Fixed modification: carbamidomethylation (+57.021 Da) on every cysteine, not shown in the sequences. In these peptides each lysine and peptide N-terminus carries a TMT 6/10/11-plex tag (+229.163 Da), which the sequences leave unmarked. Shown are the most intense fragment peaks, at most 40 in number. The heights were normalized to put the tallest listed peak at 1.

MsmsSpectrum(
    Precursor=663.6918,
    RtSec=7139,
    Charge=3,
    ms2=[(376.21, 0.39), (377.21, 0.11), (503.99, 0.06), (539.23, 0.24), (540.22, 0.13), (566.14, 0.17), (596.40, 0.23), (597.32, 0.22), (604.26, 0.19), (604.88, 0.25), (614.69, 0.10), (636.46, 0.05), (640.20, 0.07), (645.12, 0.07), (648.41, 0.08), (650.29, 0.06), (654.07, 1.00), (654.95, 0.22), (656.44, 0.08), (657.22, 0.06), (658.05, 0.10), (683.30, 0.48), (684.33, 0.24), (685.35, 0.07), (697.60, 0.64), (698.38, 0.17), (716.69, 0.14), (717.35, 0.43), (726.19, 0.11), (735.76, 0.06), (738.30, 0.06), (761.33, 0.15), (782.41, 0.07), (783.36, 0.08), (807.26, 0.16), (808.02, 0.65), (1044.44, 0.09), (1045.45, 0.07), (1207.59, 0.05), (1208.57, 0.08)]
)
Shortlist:
1) VDLVDESGYVSGYK - 0.99
Modified residues: only the fixed ones; Chemical formula: C84[13C]8H143N17[15N]2O29; Theoretical neutral mass: 1988.0508 Da; Error: +1.4 ppm; Bond coverage: 8 of 13; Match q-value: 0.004; Measured neutral mass: 1988.054 Da; Stretches of unproven order: V1-L3, D5-G8
Identified fragments:
m/z 376.21: y1
m/z 377.21: y1 isotope
m/z 539.23: y2
m/z 596.40: y3
m/z 604.26: b9++
m/z 654.07: b10++
m/z 656.44: b4
m/z 683.30: y4
m/z 684.33: y4 isotope
m/z 697.60: b11++
m/z 717.35: y11++
m/z 726.19: b12++
m/z 782.41: y5
m/z 807.26: b13++
m/z 1044.44: b8
m/z 1045.45: b8 isotope
m/z 1207.59: b9

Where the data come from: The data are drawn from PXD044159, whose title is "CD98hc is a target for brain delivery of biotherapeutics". Derived from Homo sapiens. The protease used was trypsin. Data were collected with CID fragmentation on Orbitrap Fusion. Fragment tolerance: 0.5 m/z.